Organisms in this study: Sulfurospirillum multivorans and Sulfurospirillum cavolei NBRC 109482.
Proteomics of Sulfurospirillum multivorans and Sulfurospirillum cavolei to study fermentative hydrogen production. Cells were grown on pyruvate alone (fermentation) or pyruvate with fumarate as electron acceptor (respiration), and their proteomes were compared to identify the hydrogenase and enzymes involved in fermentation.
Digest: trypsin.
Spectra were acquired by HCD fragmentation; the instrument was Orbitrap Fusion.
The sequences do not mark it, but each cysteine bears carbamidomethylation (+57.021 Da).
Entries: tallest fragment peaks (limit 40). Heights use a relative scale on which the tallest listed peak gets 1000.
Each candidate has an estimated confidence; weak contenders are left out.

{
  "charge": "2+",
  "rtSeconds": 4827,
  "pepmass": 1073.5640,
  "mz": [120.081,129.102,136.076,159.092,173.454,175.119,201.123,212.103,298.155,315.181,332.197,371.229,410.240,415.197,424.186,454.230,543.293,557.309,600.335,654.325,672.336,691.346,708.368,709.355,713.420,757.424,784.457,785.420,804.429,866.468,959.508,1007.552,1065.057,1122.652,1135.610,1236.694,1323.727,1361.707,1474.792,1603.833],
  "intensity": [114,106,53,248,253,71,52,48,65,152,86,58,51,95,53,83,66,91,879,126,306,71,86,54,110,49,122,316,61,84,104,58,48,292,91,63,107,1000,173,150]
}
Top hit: DIWKELPEGASLVGSEFIR 0.99
Precursor mass error: +1.3 ppm
Intensity explained: 59%
Backbone bonds with an ion: 9 of 18
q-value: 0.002
Measured neutral mass: 2145.113 Da
Explained peaks: imm. F 120.081; imm. W 159.092; y1 175.119; a2 201.123; int WK 315.181; int KEL 371.229; b3 415.197; b4 543.293; int IWKE 557.309; b5-18 654.325; b5 672.336; y6-17 691.346; y6 708.368; a6 757.424; b6 785.420; y16(2+) 866.468; y17(2+) 959.508; y9 1007.552; parent-17(2+) 1065.057; y11 1135.610; y13 1361.707; y14 1474.792; y15 1603.833